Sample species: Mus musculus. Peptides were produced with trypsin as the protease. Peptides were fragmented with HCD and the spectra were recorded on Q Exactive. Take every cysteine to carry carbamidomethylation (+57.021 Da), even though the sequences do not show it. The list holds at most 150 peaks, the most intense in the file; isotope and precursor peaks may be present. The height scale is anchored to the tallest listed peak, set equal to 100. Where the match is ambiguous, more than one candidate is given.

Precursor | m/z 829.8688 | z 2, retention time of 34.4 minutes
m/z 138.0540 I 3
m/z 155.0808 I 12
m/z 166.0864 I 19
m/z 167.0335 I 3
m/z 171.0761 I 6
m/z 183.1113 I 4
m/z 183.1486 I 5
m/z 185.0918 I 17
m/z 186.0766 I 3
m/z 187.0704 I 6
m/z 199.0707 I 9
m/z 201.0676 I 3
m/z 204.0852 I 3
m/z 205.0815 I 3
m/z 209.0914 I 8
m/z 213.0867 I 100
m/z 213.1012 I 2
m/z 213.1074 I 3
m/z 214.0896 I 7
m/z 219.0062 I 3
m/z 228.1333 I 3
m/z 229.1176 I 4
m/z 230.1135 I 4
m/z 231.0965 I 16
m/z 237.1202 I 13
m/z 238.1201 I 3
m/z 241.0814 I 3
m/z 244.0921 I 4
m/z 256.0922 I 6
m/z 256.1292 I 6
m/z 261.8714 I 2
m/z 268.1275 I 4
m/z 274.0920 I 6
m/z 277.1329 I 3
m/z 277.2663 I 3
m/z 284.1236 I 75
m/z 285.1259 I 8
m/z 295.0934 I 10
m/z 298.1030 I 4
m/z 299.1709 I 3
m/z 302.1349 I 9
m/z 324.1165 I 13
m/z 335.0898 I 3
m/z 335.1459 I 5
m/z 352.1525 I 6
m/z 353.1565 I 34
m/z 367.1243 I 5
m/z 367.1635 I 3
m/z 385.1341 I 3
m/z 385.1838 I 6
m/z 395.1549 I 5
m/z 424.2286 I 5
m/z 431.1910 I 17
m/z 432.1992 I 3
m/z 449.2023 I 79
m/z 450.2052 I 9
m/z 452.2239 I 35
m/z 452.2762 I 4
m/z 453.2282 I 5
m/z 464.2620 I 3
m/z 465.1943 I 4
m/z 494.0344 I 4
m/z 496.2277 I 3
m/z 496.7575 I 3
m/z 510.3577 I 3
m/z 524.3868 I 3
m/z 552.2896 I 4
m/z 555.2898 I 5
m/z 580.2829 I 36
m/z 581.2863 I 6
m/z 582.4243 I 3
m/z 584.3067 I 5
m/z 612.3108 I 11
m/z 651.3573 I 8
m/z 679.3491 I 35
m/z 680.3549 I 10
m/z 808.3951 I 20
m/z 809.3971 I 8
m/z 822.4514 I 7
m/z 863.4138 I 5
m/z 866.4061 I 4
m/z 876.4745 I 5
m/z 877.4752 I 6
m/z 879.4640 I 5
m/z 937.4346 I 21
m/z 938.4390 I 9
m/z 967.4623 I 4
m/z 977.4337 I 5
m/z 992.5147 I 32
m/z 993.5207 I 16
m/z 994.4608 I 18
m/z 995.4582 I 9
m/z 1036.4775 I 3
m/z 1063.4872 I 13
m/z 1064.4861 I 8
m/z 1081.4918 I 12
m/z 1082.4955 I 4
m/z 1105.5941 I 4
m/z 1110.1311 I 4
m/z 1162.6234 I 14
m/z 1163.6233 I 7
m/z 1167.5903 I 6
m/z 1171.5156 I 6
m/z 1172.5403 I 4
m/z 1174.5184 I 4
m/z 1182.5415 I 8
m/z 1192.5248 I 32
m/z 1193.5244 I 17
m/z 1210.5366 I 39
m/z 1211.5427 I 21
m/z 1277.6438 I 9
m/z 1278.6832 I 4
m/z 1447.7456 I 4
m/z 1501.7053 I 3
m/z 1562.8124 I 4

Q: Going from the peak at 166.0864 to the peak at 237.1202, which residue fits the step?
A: A gap of 71.0338 fits alanine (A), residue mass 71.0371.

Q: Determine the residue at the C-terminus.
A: Phenylalanine [F].

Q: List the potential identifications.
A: SQHVQVEEGSEPDAF (prob. 99%)

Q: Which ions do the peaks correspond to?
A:
  166.0864 y1+
  237.1202 y2+
  352.1525 y3+
  449.2023 y4+
  353.1565 b3+
  452.2239 b4+
  580.2829 b5+
  679.3491 b6+
  808.3951 b7+
  937.4346 b8+
  994.4608 b9+
  1081.4918 b10+
  1210.5366 b11+
  431.1910 y4-H2O+
  199.0707 b2-NH3+
  335.1459 b3-H2O+
  977.4337 b9-NH3+
  1063.4872 b10-H2O+
  1192.5248 b11-H2O+
  424.2286 a4+
  552.2896 a5+
  651.3573 a6+
  1182.5415 a11+
  185.0918 PD-CO internal
  187.0704 EG internal
  213.0867 PD internal
  228.1333 VQ internal
  229.1176 VE internal
  284.1236 PDA internal
  464.2620 HVQV internal
  214.0896 PD internal 13C
  285.1259 PDA internal 13C
  450.2052 y4+ 13C
  453.2282 b4+ 13C
  581.2863 b5+ 13C
  680.3549 b6+ 13C
  809.3971 b7+ 13C
  938.4390 b8+ 13C
  995.4582 b9+ 13C
  1064.4861 b10-H2O+ 13C
  1082.4955 b10+ 13C
  1193.5244 b11-H2O+ 13C
  1211.5427 b11+ 13C

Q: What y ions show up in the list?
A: y1, y2, y3 and y4.

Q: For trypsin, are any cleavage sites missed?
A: No missed cleavages.

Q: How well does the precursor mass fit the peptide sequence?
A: Theory gives m/z 829.8683; the error is then +0.6 ppm.

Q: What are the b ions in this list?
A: b3, b4, b5, b6, b7, b8, b9, b10 and b11.